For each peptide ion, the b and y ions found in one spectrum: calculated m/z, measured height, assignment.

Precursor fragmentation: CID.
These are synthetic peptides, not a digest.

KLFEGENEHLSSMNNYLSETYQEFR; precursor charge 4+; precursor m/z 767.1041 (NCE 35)
322.187 9 y2
371.680 2 y5^2+
422.203 2 y6^2+
428.879 1 b11^3+
451.230 11 y3
457.889 2 b12^3+
486.725 2 y7^2+
501.570 2 b13^3+
518.297 2 b4
530.241 10 y8^2+
539.584 3 b14^3+
542.757 4 b9^2+
575.319 2 b5
577.598 17 b15^3+
579.289 26 y4
586.783 9 y9^2+
599.299 6 b10^2+
631.953 52 b16^3+
642.815 6 b11^2+
668.314 5 y10^2+
669.647 46 b17^3+
686.331 6 b12^2+
698.658 43 b18^3+
704.361 4 b6
706.990 3 y17^3+
725.336 7 y11^2+
741.672 12 b19^3+
742.352 38 y5
750.004 11 y18^3+
751.851 14 b13^2+
775.355 4 b20^3+
782.357 1 y12^2+
788.018 2 y19^3+
808.872 15 b14^2+
818.404 5 b7
829.709 6 b21^3+
831.033 4 y20^3+
843.400 23 y6
847.878 2 y13^2+
865.894 76 b15^2+
872.395 19 b22^3+
891.394 3 y14^2+
893.054 2 y22^3+
915.410 35 b23^3+
934.910 4 y15^2+
942.077 5 y23^3+
947.447 100 b8
964.432 28 b24^3+
972.442 14 y7
979.771 7 y24^3+
991.452 2 y16^2+
1003.967 53 b17^2+
1047.484 13 b18^2+
1059.474 36 y8
1059.981 21 y17^2+
1084.506 2 b9
1112.005 12 b19^2+
1162.529 7 b20^2+
1172.558 8 y9
1244.060 3 b21^2+
1372.611 2 b23^2+

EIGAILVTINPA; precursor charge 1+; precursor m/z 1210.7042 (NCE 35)
484.277 4 b5
597.361 7 b6
614.351 3 y6
696.429 29 b7
727.435 2 y7
797.477 28 b8
910.561 43 b9
911.556 10 y9
1024.604 100 b10
1121.656 5 b11

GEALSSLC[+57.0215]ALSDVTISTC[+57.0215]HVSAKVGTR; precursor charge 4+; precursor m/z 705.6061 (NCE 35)
258.108 9 b3
371.193 7 b4
372.198 1 y10^3+
432.257 1 y4
458.225 4 b5
477.778 1 y9^2+
545.257 2 b6
557.793 2 y10^2+
560.352 1 y5
577.633 4 y16^3+
606.644 6 y17^3+
608.317 5 y11^2+
631.389 2 y6
644.339 7 y18^3+
651.833 7 y12^2+
658.341 5 b7
718.421 1 y7
721.361 32 y20^3+
758.899 14 y14^2+
788.067 45 y22^3+
796.723 2 b23^3+
808.433 4 y15^2+
817.077 100 y23^3+
817.489 92 y8
829.745 1 b24^3+
848.753 6 b25^3+
854.772 47 y24^3+
865.946 10 y16^2+
878.451 46 y25^3+
882.435 1 b26^3+
889.408 1 b9
909.462 17 y17^2+
966.004 10 y18^2+
1001.964 6 b19^2+
1002.492 5 b10
1081.538 6 y20^2+

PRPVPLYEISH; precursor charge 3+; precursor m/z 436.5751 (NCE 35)
156.077 4 y1
225.645 6 b4^2+
243.109 11 y2
254.161 4 b2
274.171 95 b5^2+
324.653 80 y5^2+
330.713 100 b6^2+
351.214 4 b3
356.193 36 y3
381.195 2 y6^2+
412.245 69 b7^2+
429.721 24 y7^2+
450.282 39 b4
476.766 50 b8^2+
479.256 1 y8^2+
485.235 67 y4
527.782 3 y9^2+
533.308 7 b9^2+
576.824 2 b10^2+
648.299 91 y5
660.419 58 b6
761.383 6 y6
823.482 3 b7
858.436 1 y7

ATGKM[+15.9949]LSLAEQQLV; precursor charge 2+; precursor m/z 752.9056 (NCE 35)
231.170 2 y2
353.184 5 b7^2+
358.208 2 b4
359.229 5 y3
409.726 3 b8^2+
487.287 8 y4
505.244 6 b5
573.795 10 b11^2+
616.330 17 y5
618.328 40 b6
637.824 53 b12^2+
638.352 40 y11^2+
666.863 22 y12^2+
687.367 30 y6
694.366 100 b13^2+
705.360 29 b7
717.387 15 y13^2+
800.451 23 y7
818.444 57 b8
887.483 20 y8
889.481 45 b9
1000.567 7 y9
1018.524 27 b10
1146.582 15 b11
1147.603 13 y10
1274.641 7 b12
1275.698 5 y11

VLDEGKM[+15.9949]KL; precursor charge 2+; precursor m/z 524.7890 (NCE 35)
213.160 35 b2
260.197 6 y2
328.187 29 b3
361.199 12 y6^2+
395.194 2 b7^2+
407.232 15 y3
418.713 77 y7^2+
457.229 12 b4
459.242 90 b8^2+
475.255 63 y8^2+
514.251 2 b5
535.327 4 y4
592.349 29 y5
642.346 8 b6
721.391 35 y6
789.381 13 b7
836.418 100 y7
917.476 6 b8
949.502 4 y8

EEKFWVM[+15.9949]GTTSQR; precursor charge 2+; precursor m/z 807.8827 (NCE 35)
387.187 5 b3
390.210 5 y3
491.257 19 y4
534.256 38 b4
562.758 10 b9^2+
592.305 10 y5
649.326 52 y6
678.840 67 y11^2+
720.335 14 b5
743.361 67 y12^2+
796.362 86 y7
819.404 10 b6
895.430 71 y8
966.439 5 b7
1081.510 100 y9
1228.578 62 y10

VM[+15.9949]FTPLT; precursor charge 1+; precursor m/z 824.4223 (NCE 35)
247.111 6 b2
330.202 34 y3
394.180 8 b3
431.250 10 y4
495.227 100 b4
578.318 14 y5
592.280 3 b5
705.364 89 b6
725.354 3 y6